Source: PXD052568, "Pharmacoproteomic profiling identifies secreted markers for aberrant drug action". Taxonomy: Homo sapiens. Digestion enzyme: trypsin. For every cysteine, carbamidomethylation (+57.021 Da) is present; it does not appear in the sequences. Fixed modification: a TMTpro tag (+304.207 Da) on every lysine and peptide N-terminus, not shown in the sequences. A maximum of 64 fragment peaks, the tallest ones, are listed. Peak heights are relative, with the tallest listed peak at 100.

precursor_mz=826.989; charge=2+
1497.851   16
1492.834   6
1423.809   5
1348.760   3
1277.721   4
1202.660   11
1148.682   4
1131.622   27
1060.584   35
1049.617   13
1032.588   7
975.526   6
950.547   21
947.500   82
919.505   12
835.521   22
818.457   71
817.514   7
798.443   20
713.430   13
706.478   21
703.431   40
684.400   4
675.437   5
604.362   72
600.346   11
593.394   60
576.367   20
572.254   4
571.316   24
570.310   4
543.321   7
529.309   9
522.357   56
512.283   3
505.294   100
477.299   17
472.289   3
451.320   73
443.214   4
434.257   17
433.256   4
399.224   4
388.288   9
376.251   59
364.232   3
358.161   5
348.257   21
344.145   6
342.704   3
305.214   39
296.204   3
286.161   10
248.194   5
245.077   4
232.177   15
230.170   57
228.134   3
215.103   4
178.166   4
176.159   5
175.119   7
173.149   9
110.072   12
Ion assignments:
451.320  y1 +K
522.357  y2 +A
593.394  y3 +A
706.478  y4 +I
835.521  y5 +E
950.547  y6 +D
1049.617  y7 +V
1148.682  y8 +V
1277.721  y9 +E
376.251  b1 +A
505.294  b2 +E
604.362  b3 +V
703.431  b4 +V
818.457  b5 +D
947.500  b6 +E
1060.584  b7 +I
1131.622  b8 +A
1202.660  b9 +A
817.514  y5-H2O
1032.588  y7-NH3
348.257  a1
477.299  a2
576.367  a3
675.437  a4
919.505  a6
215.103  int(VD)
245.077  int(DE)
344.145  int(VDE)
358.161  int(DEI)
443.214  int(EVVD)
305.214  tag ion
Call: AEVVDEIAAK
Reliability: 0.99
Close rivals: none close
Modifications: only the fixed ones
Molecular formula: C61[13C]14H127N13[15N]4O23
Organism: Homo sapiens
Order not shown by the fragments: none